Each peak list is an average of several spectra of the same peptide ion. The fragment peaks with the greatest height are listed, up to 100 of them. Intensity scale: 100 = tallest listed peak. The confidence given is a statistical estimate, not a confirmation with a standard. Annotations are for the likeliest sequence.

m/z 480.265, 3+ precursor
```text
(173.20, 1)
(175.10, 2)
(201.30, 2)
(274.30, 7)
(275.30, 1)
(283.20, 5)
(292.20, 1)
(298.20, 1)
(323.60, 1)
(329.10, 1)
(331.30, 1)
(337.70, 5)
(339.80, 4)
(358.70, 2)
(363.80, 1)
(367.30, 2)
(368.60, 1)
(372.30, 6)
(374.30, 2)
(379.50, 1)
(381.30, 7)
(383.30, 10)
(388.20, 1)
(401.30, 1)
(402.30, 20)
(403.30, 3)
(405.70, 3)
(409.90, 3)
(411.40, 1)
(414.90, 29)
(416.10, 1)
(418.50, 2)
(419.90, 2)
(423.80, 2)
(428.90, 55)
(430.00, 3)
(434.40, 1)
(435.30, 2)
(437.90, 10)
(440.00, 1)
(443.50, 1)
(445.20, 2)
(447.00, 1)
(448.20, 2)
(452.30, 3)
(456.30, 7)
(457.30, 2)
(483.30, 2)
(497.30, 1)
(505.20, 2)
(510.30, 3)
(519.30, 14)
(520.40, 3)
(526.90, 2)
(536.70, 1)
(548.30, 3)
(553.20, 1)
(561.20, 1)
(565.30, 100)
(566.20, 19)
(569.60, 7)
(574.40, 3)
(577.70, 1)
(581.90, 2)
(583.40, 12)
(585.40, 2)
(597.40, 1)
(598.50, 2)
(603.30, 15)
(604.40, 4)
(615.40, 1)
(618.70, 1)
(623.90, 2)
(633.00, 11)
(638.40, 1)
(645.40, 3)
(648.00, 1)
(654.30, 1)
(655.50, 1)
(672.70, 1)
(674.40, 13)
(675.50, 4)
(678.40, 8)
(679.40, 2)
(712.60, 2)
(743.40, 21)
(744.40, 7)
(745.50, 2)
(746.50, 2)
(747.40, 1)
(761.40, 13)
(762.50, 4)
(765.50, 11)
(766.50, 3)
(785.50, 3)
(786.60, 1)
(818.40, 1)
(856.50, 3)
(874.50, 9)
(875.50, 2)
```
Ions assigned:
274.30: y2 +VR
402.30: y3 +Q
565.30: y4 +Y
283.20: y4^2
678.40: y5 +L
339.80: y5^2
765.50: y6 +S
383.30: y6^2
456.30: b4
603.30: b5 +F
674.40: b6 +A
337.70: b6^2
761.40: b7 +S
381.30: b7^2
874.50: b8 +L
437.90: b8^2
519.30: b9^2 +Y
583.40: b10^2 +Q
548.30: y4-17
743.40: b7-18
856.50: b8-18
428.90: b8-18^2
510.30: b9-18^2
633.00: b11^2 or y11-18^2
403.30: y3 M+1
457.30: b4 M+1
566.20: y4 M+1
604.40: b5 M+1
675.50: b6 M+1
679.40: y5 M+1
762.50: b7 M+1
766.50: y6 M+1
875.50: b8 M+1
Putative IDs:
- RIADFASLYQVR (prob. 99%)
Molecular formula: C65H103N19O18
Calculated mass: 1437.7728 Da
Intensity explained: 73%
Backbone bonds with an ion: 7 of 11
Source protein: Starvation-sensing protein RspA (rspA, P38104)
Residues the ladder does not order: R1-D4, V11-R12

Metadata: Source organism: Escherichia coli. MS/MS fragmentation: CID. The fragment scans are low resolution (about ±0.5 m/z).